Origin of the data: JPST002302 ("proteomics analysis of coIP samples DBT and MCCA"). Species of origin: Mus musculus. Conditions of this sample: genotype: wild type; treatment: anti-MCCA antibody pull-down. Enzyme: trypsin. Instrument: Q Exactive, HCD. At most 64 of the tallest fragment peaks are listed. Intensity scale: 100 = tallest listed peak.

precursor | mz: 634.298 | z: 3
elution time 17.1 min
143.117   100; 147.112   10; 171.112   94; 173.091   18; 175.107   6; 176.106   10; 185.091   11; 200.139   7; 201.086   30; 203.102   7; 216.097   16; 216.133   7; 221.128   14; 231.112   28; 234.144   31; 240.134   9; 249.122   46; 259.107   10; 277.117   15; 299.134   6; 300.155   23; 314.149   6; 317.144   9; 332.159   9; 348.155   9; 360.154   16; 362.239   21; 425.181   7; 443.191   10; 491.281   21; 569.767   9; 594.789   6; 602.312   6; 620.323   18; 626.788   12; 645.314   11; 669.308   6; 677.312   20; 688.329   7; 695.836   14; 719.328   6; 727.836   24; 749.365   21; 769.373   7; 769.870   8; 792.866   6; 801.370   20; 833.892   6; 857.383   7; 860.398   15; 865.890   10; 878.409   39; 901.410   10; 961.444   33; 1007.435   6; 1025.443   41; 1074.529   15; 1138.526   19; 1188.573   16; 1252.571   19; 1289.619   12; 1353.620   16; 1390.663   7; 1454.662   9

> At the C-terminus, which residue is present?
The residue is lysine (K).

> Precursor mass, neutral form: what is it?
The calculation (m/z − 1.00728) × 3 returns 1899.872 Da.

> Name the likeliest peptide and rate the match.
VAEFTTNLM[+15.9949]EEEEKSK
Match probability: 99%

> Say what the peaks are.
  143.117 a2
  171.112 b2
  249.122 internal FT
  1025.443 y8
  878.409 y7
  961.444 y8-CH4SO
  234.144 y2
  201.086 internal AE
  231.112 internal FT-H2O
  727.836 y12 2+
  300.155 b3
  749.365 y6
  362.239 y3
  491.281 y4
  677.312 y11 2+
  801.370 y13 2+
  1138.526 y9
  1252.571 y10
  173.091 internal AE-CO
  620.323 y5
  1188.573 y10-CH4SO
  1353.620 y11
  216.097 internal TN
  277.117 internal EF
  1074.529 y9-CH4SO
  860.398 y7-H2O
  695.836 y12-CH4SO 2+
  221.128 internal FT-CO
  1289.619 y11-CH4SO
  626.788 y10 2+
  645.314 y11-CH4SO 2+
  185.091 internal TT-H2O
  147.112 y1
  901.410 y15 2+
  259.107 internal EF-H2O
  865.890 y14 2+
  348.155 internal AEF
  317.144 internal TTN
  1454.662 y12
  569.767 y9 2+
  769.870 y13-CH4SO 2+ M+1
  1390.663 y12-CH4SO
  203.102 internal TT
  769.373 y13-CH4SO 2+
  857.383 y14-NH3 2+
  216.133 y2-H2O
  594.789 y10-CH4SO 2+
  175.107 internal TT-CO
  1007.435 y8-H2O
  602.312 y5-H2O
  719.328 y12-NH3 2+
  299.134 internal TTN-H2O
  833.892 y14-CH4SO 2+

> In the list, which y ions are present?
y1, y2, y3, y4, y5, y6, y7, y8, y9, y10, y11, y12, y13, y14 and y15.